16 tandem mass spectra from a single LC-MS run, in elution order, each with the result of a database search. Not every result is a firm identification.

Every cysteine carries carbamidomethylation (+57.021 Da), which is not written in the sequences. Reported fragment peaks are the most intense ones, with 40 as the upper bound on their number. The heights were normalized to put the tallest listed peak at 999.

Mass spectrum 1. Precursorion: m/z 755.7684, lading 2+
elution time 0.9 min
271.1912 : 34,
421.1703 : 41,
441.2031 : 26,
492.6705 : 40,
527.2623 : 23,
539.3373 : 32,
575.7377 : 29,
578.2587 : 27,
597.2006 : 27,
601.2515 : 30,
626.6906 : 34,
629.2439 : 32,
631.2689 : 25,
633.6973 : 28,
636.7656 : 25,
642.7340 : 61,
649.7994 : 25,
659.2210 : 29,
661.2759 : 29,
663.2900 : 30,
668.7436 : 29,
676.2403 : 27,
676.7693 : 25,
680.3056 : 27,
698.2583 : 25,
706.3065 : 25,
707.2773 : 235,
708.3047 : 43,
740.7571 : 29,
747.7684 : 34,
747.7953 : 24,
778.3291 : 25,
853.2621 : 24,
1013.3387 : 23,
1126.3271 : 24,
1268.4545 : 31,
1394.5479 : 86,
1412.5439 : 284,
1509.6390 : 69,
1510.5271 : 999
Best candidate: unknown

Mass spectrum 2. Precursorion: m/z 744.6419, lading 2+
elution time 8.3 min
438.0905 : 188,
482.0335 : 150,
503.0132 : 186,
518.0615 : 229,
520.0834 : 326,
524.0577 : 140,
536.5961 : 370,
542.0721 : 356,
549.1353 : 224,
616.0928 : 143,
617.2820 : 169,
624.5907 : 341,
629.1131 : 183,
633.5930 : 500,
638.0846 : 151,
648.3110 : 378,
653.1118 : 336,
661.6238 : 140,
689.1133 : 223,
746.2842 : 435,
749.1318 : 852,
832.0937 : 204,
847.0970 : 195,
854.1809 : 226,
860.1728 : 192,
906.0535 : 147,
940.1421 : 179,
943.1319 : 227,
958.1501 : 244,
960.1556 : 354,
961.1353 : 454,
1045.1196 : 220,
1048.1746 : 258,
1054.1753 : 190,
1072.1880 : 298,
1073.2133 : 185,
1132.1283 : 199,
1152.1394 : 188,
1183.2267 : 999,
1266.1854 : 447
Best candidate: no reliable match

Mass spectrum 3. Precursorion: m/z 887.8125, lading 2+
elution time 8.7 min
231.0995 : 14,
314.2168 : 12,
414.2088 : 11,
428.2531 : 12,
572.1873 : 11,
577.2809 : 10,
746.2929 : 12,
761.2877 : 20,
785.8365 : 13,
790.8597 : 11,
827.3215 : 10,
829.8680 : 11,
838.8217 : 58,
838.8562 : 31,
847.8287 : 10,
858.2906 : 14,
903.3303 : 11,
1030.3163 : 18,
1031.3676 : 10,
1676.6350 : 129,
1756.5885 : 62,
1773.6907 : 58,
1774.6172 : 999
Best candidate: unassigned

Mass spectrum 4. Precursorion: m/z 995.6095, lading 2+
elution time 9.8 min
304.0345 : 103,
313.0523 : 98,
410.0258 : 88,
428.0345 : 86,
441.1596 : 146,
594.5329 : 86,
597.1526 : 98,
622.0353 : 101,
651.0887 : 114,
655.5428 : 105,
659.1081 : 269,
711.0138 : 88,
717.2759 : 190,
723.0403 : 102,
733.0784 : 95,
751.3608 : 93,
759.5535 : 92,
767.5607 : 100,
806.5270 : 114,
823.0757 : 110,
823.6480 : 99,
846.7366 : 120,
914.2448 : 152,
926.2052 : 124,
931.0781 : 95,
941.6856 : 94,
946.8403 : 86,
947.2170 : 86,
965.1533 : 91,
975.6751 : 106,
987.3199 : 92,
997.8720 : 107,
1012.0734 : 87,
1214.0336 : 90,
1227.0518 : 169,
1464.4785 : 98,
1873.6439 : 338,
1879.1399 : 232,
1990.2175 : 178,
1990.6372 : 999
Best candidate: not identified

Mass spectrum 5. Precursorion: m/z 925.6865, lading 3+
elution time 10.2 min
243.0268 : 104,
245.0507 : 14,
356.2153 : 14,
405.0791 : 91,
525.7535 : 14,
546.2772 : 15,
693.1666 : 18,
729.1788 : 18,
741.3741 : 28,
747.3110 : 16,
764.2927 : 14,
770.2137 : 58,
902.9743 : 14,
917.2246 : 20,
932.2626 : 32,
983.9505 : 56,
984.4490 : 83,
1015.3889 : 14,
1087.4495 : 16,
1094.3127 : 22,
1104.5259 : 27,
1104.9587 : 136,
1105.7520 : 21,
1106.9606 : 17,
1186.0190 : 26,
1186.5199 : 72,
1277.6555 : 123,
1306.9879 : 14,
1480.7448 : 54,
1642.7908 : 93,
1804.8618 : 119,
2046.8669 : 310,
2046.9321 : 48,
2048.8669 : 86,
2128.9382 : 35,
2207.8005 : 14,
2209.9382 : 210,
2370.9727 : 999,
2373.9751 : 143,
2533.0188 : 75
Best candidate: unidentified

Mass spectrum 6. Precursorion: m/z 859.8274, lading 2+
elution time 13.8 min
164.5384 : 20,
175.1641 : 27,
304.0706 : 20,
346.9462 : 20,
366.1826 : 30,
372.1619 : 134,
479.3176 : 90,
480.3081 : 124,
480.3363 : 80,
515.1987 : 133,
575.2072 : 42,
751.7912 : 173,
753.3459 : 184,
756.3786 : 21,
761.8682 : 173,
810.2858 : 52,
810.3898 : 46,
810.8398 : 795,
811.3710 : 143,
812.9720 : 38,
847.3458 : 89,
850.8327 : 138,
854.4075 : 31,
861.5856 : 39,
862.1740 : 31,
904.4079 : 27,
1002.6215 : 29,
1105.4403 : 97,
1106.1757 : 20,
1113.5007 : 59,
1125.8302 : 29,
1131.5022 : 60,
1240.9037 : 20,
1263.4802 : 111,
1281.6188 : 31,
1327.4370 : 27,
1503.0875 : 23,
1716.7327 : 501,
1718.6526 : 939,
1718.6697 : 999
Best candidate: none found

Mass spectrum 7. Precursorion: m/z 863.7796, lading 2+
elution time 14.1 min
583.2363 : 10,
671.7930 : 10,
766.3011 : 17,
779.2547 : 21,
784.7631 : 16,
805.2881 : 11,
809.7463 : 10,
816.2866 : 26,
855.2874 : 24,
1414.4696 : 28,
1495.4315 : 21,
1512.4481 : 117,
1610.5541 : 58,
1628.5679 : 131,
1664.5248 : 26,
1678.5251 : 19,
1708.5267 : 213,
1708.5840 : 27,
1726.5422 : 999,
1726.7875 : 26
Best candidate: no peptide assigned

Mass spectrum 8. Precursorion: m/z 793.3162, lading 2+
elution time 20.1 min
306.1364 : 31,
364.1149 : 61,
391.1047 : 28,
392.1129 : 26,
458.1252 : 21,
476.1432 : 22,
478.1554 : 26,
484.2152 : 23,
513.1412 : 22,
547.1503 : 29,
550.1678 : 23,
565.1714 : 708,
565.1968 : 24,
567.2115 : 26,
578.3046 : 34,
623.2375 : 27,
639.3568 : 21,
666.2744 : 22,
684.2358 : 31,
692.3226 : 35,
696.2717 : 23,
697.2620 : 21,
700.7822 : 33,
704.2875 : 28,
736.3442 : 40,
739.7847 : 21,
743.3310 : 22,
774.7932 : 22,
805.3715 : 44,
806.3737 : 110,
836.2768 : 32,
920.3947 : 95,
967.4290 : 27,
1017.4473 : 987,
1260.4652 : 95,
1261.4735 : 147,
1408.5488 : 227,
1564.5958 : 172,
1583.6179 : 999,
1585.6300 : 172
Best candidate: no confident match

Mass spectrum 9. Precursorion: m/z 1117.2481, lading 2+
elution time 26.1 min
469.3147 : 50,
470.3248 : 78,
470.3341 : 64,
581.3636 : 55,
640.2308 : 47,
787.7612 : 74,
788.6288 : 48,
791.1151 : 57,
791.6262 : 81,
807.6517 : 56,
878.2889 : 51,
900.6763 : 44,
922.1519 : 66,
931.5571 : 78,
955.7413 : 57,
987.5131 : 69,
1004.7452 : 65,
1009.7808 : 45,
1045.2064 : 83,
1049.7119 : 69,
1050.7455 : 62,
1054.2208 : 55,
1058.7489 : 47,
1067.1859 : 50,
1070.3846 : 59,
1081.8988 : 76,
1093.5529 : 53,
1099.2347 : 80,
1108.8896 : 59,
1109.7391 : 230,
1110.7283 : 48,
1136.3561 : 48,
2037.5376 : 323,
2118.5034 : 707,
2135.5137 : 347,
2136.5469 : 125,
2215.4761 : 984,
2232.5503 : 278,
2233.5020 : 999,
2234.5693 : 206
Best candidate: no confident match

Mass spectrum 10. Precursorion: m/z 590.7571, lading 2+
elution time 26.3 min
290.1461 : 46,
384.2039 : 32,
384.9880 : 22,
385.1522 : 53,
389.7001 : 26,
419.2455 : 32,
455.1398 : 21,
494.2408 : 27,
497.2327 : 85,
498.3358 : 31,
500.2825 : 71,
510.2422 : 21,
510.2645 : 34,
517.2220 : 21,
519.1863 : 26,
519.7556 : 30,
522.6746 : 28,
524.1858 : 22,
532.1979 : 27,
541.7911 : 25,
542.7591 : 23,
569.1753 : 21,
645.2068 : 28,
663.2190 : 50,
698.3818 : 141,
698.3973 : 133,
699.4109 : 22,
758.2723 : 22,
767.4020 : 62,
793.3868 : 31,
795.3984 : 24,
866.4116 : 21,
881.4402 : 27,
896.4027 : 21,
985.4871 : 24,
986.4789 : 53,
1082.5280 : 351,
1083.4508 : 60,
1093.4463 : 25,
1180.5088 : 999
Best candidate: not identified

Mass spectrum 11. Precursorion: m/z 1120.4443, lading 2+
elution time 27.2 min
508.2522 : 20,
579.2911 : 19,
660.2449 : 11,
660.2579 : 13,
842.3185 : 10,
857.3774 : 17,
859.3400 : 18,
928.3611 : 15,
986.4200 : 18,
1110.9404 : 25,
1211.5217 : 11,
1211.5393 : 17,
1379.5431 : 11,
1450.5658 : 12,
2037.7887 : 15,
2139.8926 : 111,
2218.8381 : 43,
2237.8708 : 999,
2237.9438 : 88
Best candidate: unidentified

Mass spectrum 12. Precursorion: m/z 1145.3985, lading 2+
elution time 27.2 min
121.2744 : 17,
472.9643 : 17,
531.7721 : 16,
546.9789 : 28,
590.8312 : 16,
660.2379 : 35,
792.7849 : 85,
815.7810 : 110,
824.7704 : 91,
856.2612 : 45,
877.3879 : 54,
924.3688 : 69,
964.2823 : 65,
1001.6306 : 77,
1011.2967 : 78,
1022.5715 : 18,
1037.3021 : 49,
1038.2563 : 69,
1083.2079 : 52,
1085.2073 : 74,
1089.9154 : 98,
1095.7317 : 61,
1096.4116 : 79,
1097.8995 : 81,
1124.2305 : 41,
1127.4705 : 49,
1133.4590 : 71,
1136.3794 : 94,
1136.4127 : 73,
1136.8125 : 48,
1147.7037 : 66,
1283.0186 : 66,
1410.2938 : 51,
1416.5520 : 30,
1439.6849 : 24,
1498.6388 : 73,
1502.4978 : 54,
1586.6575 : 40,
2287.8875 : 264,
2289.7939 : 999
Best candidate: no peptide assigned

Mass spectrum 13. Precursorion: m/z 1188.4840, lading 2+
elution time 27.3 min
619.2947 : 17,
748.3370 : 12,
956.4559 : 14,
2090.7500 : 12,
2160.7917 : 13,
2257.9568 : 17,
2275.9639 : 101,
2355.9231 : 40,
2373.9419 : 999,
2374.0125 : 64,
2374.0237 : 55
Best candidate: T(ph)AIHTAAMDMLGGPGIES(ph)QCR
Est. probability: 0.30
Close rivals: TAIHT(ph)AAMDMLGGPGIES(ph)QCR, probability 0.25
The fragments leave the site open.
Fragment matches for the first candidate: none

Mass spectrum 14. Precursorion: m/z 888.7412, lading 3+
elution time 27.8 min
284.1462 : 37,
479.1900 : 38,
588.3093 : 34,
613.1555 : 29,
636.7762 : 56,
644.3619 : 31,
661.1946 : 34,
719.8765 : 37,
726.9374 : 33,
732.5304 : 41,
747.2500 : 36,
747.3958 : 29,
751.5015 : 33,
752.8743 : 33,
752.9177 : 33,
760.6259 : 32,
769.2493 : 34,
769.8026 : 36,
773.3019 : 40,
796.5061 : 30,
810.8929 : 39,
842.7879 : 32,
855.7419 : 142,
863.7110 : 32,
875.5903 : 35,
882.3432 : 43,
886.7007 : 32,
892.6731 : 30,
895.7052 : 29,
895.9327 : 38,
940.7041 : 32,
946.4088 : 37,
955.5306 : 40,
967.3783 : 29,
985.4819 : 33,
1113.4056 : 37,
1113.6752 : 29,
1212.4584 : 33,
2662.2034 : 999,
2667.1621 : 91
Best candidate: none found

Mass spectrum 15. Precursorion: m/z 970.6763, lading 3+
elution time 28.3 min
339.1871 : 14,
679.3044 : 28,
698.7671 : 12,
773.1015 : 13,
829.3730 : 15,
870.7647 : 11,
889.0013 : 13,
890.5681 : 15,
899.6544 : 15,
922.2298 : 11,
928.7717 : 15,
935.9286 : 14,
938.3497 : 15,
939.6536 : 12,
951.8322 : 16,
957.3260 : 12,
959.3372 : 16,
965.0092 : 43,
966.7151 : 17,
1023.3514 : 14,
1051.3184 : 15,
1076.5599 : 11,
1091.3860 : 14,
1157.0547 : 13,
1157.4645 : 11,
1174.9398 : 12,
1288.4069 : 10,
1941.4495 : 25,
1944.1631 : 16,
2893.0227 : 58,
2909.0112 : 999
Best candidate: unknown

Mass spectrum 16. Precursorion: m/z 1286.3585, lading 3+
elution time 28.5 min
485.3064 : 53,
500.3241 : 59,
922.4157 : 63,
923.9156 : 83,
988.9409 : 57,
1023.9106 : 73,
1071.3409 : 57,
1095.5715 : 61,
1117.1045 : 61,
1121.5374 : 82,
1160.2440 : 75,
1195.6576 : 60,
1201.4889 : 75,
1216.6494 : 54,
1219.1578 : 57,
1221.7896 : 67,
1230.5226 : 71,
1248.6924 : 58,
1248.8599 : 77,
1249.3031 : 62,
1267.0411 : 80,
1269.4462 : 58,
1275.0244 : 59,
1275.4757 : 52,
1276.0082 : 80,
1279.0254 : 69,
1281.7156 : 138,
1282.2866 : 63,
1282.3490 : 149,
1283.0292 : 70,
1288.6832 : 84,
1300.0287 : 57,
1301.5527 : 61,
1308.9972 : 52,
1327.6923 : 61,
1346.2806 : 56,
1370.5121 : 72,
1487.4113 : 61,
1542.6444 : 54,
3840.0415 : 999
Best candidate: unknown

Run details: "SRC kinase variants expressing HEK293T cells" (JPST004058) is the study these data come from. Taxon: Homo sapiens. Experimental condition: strain: HEK293T; material: cell lysate; extract: TiO2 phosphopeptide enrichment. The digestion used trypsin.